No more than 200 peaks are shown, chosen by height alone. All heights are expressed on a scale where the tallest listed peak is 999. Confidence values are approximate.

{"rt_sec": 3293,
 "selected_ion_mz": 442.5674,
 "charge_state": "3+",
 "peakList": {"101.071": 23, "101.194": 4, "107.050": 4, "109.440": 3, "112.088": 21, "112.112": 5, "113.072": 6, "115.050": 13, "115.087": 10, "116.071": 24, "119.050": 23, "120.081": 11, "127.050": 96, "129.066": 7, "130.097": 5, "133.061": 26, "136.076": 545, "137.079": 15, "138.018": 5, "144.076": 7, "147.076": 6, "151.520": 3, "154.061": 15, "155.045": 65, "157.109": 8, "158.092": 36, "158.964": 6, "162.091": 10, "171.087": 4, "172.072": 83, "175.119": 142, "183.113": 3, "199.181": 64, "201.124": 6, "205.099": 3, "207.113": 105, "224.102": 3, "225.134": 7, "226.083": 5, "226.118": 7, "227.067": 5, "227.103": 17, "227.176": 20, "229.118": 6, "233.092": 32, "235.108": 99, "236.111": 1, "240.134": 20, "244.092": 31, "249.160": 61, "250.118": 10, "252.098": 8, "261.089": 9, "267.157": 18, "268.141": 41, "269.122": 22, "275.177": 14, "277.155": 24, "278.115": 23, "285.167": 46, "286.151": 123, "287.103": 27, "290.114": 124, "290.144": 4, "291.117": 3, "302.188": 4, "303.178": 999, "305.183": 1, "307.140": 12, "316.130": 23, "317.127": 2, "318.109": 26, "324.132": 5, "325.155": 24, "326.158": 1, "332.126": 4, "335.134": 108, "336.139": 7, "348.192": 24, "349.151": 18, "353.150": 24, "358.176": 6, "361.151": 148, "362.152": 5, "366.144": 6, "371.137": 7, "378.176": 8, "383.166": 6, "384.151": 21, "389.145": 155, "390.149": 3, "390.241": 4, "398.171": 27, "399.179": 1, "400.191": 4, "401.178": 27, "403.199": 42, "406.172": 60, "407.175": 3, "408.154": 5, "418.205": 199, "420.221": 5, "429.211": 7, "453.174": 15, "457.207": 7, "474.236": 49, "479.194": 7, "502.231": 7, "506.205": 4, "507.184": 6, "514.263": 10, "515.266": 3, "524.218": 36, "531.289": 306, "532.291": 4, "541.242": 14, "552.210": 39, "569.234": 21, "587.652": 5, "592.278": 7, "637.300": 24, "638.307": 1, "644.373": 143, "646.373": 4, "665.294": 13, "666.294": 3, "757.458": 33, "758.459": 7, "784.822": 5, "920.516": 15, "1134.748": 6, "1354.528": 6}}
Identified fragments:
101.071 Q immonium
112.088 R-NH3 immonium
136.076 Y immonium
137.079 Y immonium+i
144.076 a_2
154.061 b_2-H2O
155.045 b_2-NH3
157.109 y_1-H2O
158.092 y_1-NH3
172.072 b_2
175.119 y_1
199.181 int LI-CO
201.124 int ID-CO
207.113 int YA-CO
227.176 int LI
229.118 int ID
235.108 int YA
236.111 int YA+i
244.092 int DQ
249.160 int YL-CO
250.118 int NY-CO
277.155 int YL
278.115 int NY
285.167 y_2-H2O
286.151 y_2-NH3
303.178 y_2
307.140 a_3
317.127 b_3-H2O
318.109 b_3-NH3
335.134 b_3
336.139 b_3+i
348.192 int AYL
349.151 int NYA
378.176 a_4
389.145 b_4-NH3
390.149 b_4-NH3+i
390.241 int YLI
398.171 int YAY
400.191 y_3-H2O
401.178 y_3-NH3
406.172 b_4
407.175 b_4+i
418.205 y_3
514.263 y_4-NH3
515.266 y_4-NH3+i
531.289 y_4
532.291 y_4+i
541.242 a_5
552.210 b_5-NH3
569.234 b_5
644.373 y_5
665.294 b_6-NH3
666.294 b_6-NH3+i
757.458 y_6
758.459 y_6+i
920.516 y_7
Match: GNYAYLIIDQR [secure]
Chemical formula: C60H92N16O18
Monoisotopic mass: 1324.6776 Da
Precursor error: +2.1 ppm
Intensity explained: 77%
Bonds covered: 9 of 10
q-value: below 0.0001
Neutral mass: 1324.680 Da
Residues the ladder does not order: G1-N2

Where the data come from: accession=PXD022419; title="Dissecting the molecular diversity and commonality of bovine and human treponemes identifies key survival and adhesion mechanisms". Recorded for this sample: material: cell pellet. The protease here was trypsin. Which instrument? Q Exactive.